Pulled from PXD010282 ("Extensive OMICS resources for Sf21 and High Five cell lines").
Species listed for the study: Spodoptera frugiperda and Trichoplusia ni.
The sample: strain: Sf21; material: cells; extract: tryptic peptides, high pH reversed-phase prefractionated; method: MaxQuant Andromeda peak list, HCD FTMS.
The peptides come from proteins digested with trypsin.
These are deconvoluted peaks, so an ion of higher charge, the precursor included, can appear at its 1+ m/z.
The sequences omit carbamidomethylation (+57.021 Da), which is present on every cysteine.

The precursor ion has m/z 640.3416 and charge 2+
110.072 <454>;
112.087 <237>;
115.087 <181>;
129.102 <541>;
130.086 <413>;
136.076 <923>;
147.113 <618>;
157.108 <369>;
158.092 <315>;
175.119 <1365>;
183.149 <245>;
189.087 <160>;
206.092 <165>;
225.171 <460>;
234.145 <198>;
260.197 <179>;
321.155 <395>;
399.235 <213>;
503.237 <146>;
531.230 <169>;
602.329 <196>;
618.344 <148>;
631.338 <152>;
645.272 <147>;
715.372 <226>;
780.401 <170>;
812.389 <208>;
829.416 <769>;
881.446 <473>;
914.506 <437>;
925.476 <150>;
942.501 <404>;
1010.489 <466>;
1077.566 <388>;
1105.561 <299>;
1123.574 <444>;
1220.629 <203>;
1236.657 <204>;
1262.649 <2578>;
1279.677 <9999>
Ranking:
* RIETASGNLYR, probability 0.99
Elemental formula: C54H90N18O18
Error: +0.5 ppm
Intensity explained: 71%
Bonds covered: 8 of 10
Order not shown by the fragments: A5-G7
Fragment annotation: 112.087 -> imm(R-NH3); 136.076 -> imm(Y); 157.108 -> y1-H2O; 158.092 -> y1-NH3; 175.119 -> y1; 321.155 -> y2-NH3; 399.235 -> b3; 631.338 -> prec-H2O²⁺; 715.372 -> b7; 780.401 -> y7; 812.389 -> b8-NH3; 829.416 -> b8; 881.446 -> y8; 914.506 -> a9; 925.476 -> b9-NH3; 942.501 -> b9; 1010.489 -> y9; 1077.566 -> a10; 1105.561 -> b10; 1123.574 -> y10; 1279.677 -> prec